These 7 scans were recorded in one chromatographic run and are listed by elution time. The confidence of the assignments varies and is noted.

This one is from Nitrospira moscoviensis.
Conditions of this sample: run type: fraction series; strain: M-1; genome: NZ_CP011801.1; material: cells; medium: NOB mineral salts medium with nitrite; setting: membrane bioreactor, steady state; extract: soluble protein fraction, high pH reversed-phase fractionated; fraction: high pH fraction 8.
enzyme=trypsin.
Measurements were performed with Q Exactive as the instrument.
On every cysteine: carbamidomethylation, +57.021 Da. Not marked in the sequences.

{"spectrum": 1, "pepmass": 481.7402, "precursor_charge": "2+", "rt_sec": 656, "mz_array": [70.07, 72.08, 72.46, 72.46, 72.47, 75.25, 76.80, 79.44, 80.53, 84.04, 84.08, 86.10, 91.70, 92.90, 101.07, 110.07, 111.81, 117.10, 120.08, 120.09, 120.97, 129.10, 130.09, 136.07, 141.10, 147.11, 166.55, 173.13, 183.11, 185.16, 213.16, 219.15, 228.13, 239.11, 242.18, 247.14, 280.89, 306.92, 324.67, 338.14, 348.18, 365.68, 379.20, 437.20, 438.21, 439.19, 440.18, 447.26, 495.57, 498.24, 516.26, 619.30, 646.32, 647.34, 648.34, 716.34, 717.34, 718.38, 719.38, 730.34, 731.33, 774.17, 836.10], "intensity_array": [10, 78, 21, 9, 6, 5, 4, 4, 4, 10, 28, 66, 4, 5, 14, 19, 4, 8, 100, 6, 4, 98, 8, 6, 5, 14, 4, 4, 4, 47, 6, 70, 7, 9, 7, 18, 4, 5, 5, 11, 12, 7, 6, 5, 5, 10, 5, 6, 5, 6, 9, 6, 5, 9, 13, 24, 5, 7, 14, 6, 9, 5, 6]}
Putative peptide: FVAEHTMK [99%]
Fragment matches: y1 (147.11) | y3 (379.20) | y4 (516.26) | y6 (716.34) | b2 (247.14) | y1-H2O (129.10) | y1-NH3 (130.09) | y4-H2O (498.24) | a2 (219.15) | int AEH (338.14) | int AEHT (439.19) | Imm-V (72.08) | Imm-E-H2O (84.04) | Imm-K-NH3 (84.08) | Imm-H (110.07) | Imm-F (120.08)

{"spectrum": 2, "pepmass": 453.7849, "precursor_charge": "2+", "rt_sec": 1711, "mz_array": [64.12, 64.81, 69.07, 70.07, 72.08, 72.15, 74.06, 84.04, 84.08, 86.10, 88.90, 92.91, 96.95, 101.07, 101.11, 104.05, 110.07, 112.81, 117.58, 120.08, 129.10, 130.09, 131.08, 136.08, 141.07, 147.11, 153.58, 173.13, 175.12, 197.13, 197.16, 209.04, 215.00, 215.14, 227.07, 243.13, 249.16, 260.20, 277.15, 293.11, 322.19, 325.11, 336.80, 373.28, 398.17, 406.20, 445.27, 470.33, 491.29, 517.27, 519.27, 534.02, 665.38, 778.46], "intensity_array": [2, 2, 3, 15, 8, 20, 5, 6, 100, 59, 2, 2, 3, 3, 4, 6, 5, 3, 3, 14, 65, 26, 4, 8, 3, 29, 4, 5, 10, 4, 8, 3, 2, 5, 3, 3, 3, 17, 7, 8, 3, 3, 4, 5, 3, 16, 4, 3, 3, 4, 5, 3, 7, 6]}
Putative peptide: KLYEIIK [99%]
Fragment matches: y1 (147.11) | y2 (260.20) | y3 (373.28) | y5 (665.38) | y6 (778.46) | y1-H2O (129.10) | y1-NH3 (130.09) | b4-NH3 (517.27) | a1 (101.11) | precursor-NH3 2+ (445.27) | int LYE (406.20) | Imm-E-H2O (84.04) | Imm-K-NH3 (84.08) | Imm-L/I (86.10) | Imm-Y (136.08)

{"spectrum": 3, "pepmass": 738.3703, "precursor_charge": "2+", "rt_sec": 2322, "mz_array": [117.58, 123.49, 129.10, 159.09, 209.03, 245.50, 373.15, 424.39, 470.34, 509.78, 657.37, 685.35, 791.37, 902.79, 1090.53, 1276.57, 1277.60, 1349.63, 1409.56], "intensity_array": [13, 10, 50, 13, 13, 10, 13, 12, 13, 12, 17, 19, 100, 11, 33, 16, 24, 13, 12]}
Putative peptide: KAGEWIPNQYGGR [60%]
Fragment matches: y7 (791.37) | y9 (1090.53) | Imm-W (159.09)

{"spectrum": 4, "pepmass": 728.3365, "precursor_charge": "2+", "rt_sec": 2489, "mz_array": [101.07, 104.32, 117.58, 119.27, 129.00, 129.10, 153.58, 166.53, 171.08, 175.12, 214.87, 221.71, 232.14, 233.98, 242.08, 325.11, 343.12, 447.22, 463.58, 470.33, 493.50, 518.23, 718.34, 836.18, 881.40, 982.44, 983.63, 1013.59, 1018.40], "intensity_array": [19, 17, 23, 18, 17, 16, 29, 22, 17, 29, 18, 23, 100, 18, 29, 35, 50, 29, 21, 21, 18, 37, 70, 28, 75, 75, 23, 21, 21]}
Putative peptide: DGSTLTYTVNGDGR [90%]
Fragment matches: y1 (175.12) | y2 (232.14) | y5 (518.23) | y7 (718.34) | y8 (881.40) | y9 (982.44) | b3-H2O (242.08) | b4-H2O (343.12)

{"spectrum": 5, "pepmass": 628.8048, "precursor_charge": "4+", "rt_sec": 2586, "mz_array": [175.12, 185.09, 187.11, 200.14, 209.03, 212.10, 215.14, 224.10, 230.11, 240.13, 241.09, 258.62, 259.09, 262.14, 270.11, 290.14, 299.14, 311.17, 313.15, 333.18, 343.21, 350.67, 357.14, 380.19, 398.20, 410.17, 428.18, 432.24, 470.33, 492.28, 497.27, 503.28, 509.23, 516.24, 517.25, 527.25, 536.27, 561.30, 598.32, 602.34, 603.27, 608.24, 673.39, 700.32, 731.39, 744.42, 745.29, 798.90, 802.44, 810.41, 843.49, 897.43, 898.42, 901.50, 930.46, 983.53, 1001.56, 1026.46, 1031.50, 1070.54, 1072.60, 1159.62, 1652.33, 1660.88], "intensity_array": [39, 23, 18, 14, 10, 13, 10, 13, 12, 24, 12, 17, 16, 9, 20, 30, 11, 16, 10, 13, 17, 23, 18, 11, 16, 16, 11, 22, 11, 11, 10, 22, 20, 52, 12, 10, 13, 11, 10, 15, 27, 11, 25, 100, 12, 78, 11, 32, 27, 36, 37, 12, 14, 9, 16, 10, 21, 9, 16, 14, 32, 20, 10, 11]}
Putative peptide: ESAASVIVLHNHPSGDPTPSPEDR [90%]
Fragment matches: y1 (175.12) | y2 (290.14) | y4 (516.24) | y4 2+ (258.62) | y5 (603.27) | y6 (700.32) | y6 2+ (350.67) | y8 (898.42) | b11 2+ (561.30) | b3-H2O (270.11) | b5-H2O (428.18) | b6-H2O (527.25) | b16-H2O 2+ (798.90) | int SAA-H2O (212.10) | int SAA (230.11) | int PSGD (357.14)

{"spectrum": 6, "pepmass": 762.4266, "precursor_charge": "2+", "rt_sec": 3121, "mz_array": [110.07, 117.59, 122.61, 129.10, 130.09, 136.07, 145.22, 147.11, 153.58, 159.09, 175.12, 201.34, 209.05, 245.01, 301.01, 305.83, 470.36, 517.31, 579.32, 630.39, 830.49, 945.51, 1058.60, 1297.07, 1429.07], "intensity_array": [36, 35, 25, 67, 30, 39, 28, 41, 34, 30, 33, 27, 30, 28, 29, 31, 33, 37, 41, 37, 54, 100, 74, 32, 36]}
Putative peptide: KAEHLDTVLSALAR [90%]
Fragment matches: y1 (175.12) | y5 (517.31) | y6 (630.39) | b5 (579.32) | Imm-H (110.07)

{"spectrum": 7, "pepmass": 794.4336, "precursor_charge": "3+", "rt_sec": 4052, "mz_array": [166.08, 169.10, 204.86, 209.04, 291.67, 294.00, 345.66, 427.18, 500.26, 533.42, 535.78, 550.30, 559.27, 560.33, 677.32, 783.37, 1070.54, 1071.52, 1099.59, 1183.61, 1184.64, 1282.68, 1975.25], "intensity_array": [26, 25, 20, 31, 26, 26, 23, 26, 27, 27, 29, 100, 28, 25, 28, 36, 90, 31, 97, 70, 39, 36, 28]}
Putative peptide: IRQLETEEALVPAEEIKDAVK [90%]
Fragment matches: y5 (560.33) | y10 (1099.59) | y10 2+ (550.30) | b8 2+ (500.26) | b9 (1070.54) | b9 2+ (535.78) | b10 (1183.61) | b11 (1282.68) | int PA (169.10) | int PAEE (427.18)